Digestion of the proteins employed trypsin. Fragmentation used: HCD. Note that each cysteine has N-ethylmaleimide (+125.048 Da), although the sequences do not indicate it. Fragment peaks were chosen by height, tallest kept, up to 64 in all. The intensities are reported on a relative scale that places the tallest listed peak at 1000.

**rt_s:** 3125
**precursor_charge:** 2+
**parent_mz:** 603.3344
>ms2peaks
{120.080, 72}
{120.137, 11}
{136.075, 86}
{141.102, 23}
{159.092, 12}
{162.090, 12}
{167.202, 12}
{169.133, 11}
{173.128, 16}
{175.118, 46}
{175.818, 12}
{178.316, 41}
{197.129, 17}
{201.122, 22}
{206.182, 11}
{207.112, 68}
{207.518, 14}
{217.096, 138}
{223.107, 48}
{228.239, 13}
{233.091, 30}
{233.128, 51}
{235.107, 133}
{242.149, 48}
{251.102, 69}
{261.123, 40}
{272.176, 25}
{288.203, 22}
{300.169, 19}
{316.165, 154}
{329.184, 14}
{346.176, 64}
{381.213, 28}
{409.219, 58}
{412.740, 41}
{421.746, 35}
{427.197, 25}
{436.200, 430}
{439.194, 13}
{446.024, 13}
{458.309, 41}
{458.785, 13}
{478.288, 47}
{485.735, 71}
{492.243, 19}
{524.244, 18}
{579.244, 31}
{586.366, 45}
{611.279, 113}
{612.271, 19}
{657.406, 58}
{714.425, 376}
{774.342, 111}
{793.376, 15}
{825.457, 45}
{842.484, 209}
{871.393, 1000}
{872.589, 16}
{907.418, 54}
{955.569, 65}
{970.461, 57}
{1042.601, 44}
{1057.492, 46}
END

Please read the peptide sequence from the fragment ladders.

The precursor's neutral mass is 1204.654 Da, given m/z 603.3344 and charge 2+.

y ions: C-terminus first, starting mass water plus a proton (19.018):
y1 175.118: +156.100 = R
y2 288.203: +113.085 = L/I
y4 458.309: +170.106 = a mass that would fit A + V, or G + L/I
y5 586.366: +128.057 = Q
y6 657.406: +71.040 = A
y7 714.425: +57.019 = G
y8 842.484: +128.059 = Q
y9 955.569: +113.085 = L/I
y10 1042.601: +87.032 = S
The last y ion falls 163.06 short of MH+, which corresponds to Y

b series read N-terminus first; origin at a proton (1.007):
b2 251.102: +250.095 = a mass that would fit S + Y
b4 492.243: +241.141 = a mass that would fit L/I + Q

These singly charged ions give only part of the sequence: YSLQGAQ<gap 170.106>LR. L stands for leucine or isoleucine, which have the same mass.

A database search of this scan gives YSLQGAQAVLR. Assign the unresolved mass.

170.106: AV, 170.106 by calculation
Calculated mass 1204.656 Da; observed 1204.654 Da.

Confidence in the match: very strong
Annotation: 175.118 (y1), 288.203 (y2), 458.309 (y4), 586.366 (y5), 657.406 (y6), 714.425 (y7), 842.484 (y8), 421.746 (y8(2+)), 955.569 (y9), 478.288 (y9(2+)), 1042.601 (y10), 251.102 (b2), 492.243 (b4), 825.457 (y8-17), 233.091 (b2-18), 346.176 (b3-18), 223.107 (a2), 329.184 (internal-SLQ), 136.075 (immonium Y)
Probable second peptide in the scan: FSVPYSDAYR [z=2] - 235.107 (b2), 409.219 (y3), 524.244 (y4), 611.279 (y5), 774.342 (y6), 871.393 (y7), 970.461 (y8), 1057.492 (y9)